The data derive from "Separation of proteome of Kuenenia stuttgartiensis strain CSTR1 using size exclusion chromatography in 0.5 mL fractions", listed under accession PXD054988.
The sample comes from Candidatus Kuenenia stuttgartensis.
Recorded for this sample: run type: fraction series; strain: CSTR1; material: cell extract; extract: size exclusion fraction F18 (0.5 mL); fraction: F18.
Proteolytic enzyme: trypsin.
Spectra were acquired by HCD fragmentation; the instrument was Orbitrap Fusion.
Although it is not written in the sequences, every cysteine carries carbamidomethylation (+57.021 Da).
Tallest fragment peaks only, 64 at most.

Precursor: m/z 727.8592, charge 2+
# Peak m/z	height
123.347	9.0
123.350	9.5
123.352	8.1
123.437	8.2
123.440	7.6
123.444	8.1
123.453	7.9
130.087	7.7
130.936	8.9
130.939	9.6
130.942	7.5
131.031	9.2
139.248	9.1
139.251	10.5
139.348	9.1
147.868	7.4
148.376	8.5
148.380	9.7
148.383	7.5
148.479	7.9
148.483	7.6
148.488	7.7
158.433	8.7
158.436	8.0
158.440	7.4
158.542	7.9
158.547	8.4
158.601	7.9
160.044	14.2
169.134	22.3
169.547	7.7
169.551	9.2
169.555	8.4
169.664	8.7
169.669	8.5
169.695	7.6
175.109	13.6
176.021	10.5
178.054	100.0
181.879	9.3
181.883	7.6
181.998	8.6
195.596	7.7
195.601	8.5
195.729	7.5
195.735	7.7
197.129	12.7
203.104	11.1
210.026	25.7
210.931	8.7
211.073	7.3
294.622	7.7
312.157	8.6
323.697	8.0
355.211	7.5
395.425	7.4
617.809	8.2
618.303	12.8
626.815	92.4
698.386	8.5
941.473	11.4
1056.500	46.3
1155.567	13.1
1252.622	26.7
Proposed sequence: TTPVDNEELTHAK (high)
Modifications: none; Precursor mass error: -0.7 ppm; Backbone bonds with an ion: 6 of 12; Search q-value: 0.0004; Measured neutral mass: 1453.704 Da
Annotation: y1-NH3 = 130.087, a2 = 175.109, b2 = 203.104, int. PVD = 312.157, y3 = 355.211, y11-H2O^2+ = 617.809, y11-NH3^2+ = 618.303, y11^2+ = 626.815, y6 = 698.386, y8 = 941.473, y9 = 1056.500, y10 = 1155.567, y11 = 1252.622